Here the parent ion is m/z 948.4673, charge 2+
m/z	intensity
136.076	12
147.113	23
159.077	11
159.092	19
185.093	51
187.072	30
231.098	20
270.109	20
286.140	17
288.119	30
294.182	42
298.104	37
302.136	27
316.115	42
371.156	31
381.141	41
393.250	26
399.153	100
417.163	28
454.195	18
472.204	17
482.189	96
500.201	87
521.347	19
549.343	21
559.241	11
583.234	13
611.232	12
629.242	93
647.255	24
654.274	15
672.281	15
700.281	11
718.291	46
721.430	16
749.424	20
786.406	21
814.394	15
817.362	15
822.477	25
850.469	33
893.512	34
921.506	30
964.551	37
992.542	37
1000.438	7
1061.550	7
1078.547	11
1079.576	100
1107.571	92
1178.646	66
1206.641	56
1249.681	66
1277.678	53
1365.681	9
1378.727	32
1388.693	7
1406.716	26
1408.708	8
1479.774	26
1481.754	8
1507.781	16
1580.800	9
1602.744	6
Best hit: (fo)-GETTTEAVDAATAEKVFK (65%); or GET(fo)TTEAVDAATAEKVFK (15%); or GETT(fo)TEAVDAATAEKVFK (5%)
Localization is not certain.
Species: Streptococcus sp.
Observed mass: 1894.920 Da
What each peak is under the best match:
136.076	12	?
147.113	23	y1
159.077	11	?
159.092	19	?
185.093	51	?
187.072	30	a2
231.098	20	internal ET
270.109	20	?
286.140	17	internal AVD
288.119	30	a3
294.182	42	y2
298.104	37	b3-H2O
302.136	27	internal TEA
316.115	42	b3
371.156	31	?
381.141	41	?
393.250	26	y3
399.153	100	b4-H2O
417.163	28	b4
454.195	18	?
472.204	17	?
482.189	96	?
500.201	87	b5-H2O
521.347	19	y4
549.343	21	?
559.241	11	?
583.234	13	?
611.232	12	?
629.242	93	b6-H2O
647.255	24	b6
654.274	15	?
672.281	15	?
700.281	11	b7-H2O
718.291	46	b7
721.430	16	y6
749.424	20	?
786.406	21	?
814.394	15	?
817.362	15	b8
822.477	25	y7
850.469	33	?
893.512	34	y8
921.506	30	?
964.551	37	y9
992.542	37	?
1000.438	7	?
1061.550	7	?
1078.547	11	?
1079.576	100	y10
1107.571	92	?
1178.646	66	y11
1206.641	56	?
1249.681	66	y12
1277.678	53	?
1365.681	9	?
1378.727	32	y13
1388.693	7	?
1406.716	26	?
1408.708	8	?
1479.774	26	y14
1481.754	8	?
1507.781	16	?
1580.800	9	?
1602.744	6	b16

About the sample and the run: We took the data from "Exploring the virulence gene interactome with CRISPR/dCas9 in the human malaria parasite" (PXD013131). Organism: Plasmodium falciparum 3D7. The sample: strain: 3D7. enzyme=trypsin. Recorded with HCD fragmentation (instrument: Q Exactive HF-X).